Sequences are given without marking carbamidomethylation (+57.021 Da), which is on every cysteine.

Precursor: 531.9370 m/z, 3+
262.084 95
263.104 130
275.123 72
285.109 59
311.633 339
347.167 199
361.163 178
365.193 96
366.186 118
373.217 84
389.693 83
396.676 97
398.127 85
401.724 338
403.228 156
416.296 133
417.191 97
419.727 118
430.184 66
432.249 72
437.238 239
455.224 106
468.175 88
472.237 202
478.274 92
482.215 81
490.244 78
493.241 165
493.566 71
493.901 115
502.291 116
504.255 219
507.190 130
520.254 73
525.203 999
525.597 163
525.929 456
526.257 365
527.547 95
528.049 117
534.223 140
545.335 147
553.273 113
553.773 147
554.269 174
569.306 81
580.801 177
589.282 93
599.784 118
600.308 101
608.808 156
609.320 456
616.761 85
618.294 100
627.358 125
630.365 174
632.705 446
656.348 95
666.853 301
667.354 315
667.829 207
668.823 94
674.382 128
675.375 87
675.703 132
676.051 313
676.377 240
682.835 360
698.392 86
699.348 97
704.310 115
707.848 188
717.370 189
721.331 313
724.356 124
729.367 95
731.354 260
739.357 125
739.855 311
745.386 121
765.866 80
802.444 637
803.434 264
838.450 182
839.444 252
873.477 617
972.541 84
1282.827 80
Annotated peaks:
y3 +LRK 416.296
y4 +E 545.335
y5 +E 674.382
y6++ +A 373.217
y7 +G 802.444
y7++ 401.724
y8 +A 873.477
y8++ 437.238
y9 +V 972.541
b4 468.175
b5 +G 525.203
b5++ 263.104
b6++ +P 311.633
b7 +V 721.331
b7++ 361.163
b14++ 724.356
b5-H2O 507.190
b7-NH3 704.310
prec-H2O+++ 525.929
prec-NH3+++ 526.257
Rank 1: HSNEGPVAGAEELRK [99%]
Mods: none
Mass error: -0.9 ppm
Intensity explained: 35%
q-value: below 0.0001
Source protein: Uncharacterized protein (MXAN_2112, Q1DAI4)
Taxon: Myxococcus xanthus
Measured neutral mass: 1592.789 Da

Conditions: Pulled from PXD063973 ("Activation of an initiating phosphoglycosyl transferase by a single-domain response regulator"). Taxon: Myxococcus xanthus DK 1622. Experimental condition: strain: DK1622 background; material: cells. enzyme=trypsin. The measurements used Orbitrap Exploris 480 as the mass spectrometer and HCD for fragmentation.